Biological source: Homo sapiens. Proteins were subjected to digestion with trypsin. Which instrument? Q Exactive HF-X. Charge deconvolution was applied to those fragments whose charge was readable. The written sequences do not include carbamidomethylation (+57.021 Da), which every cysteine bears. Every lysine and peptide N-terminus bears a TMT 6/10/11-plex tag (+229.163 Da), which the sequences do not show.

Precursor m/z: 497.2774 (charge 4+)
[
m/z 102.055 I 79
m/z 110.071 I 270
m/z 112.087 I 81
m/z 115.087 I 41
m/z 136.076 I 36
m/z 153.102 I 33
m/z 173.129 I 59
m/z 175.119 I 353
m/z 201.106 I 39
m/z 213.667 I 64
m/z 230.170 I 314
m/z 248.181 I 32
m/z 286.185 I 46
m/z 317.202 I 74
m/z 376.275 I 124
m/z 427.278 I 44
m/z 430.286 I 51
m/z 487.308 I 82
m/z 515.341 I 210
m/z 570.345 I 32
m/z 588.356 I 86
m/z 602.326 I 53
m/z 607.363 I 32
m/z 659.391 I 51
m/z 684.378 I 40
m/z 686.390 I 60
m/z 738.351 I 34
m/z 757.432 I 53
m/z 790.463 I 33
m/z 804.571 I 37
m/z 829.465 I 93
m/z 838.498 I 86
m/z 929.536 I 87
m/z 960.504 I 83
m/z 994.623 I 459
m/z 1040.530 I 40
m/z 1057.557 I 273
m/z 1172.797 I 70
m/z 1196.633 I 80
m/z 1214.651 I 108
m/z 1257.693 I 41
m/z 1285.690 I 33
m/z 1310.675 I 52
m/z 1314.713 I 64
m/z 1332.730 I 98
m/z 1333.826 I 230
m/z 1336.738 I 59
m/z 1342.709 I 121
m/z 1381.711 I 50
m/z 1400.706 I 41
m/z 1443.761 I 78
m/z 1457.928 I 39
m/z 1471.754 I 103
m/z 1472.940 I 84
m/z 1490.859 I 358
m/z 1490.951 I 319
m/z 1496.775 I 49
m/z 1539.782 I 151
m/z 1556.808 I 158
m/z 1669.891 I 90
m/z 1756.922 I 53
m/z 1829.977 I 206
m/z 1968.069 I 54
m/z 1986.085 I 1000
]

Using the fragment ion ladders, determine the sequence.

In neutral form, the 4+ precursor at m/z 497.2774 has a mass of 1985.080 Da.

We read the y series from the C-terminus, starting from water plus a proton (19.018):
y1 175.119: +156.101 = R
y? 515.341: +340.222 = an open gap
y? 829.465: +314.124 = tentatively Q + W, order unknown
y? 960.504: +131.039 = M
y? 1057.557: +97.053 = P
y? 1556.808: +499.251 = an open gap
y? 1669.891: +113.083 = L/I
Taking the last y ion from MH+ leaves 316.20 = S with the terminal +229.16

b ladder as read from the N-terminus, with a proton (1.007) as the base:
b1 317.202: +316.195 = S with the terminal +229.16
b2 430.286: +113.084 = L/I
b3 487.308: +57.022 = G
b4 588.356: +101.048 = T
b5 659.391: +71.035 = A
b7 929.536: +270.145 = tentatively N + R, order unknown
b? 1214.651: +285.115 = an open gap
b? 1285.690: +71.039 = A
b? 1342.709: +57.019 = G
b? 1471.754: +129.045 = E

The complement of y 829.465 lies 57.02 from b 1214.651: G

Sequence with mass gaps: SLGTA{270.145}PMGAGE{340.222}R. Mass does not tell L from I, so L stands for either.

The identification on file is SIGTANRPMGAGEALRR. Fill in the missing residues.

NR weighs 270.144, for the gap of 270.145.
ALR weighs 340.222, for the gap of 340.222.
Its calculated mass is 1985.079 Da, and the precursor gives 1985.080.

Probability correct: 0.99
Explained peaks:
  102.06 immonium E
  112.09 immonium R-NH3
  175.12 y(1)
  230.17 intact tag
  317.20 b(1)
  427.28 y(3)-NH3
  430.29 b(2)
  487.31 b(3)
  515.34 y(4)
  570.35 b(4)-H2O
  588.36 b(4)
  659.39 b(5)
  684.38 y(6)-NH3
  829.47 y(8)
  929.54 b(7)
  960.50 y(9)
  1040.53 y(10)-NH3
  1057.56 y(10)
  1196.63 b(10)-H2O
  1214.65 b(10)
  1257.69 a(11)
  1285.69 b(11)
  1310.68 y(12)-NH3
  1314.71 a(12)
  1342.71 b(12)
  1381.71 y(13)-NH3
  1443.76 a(13)
  1471.75 b(13)
  1539.78 y(15)-NH3
  1556.81 y(15)
  1669.89 y(16)
  1986.09 precursor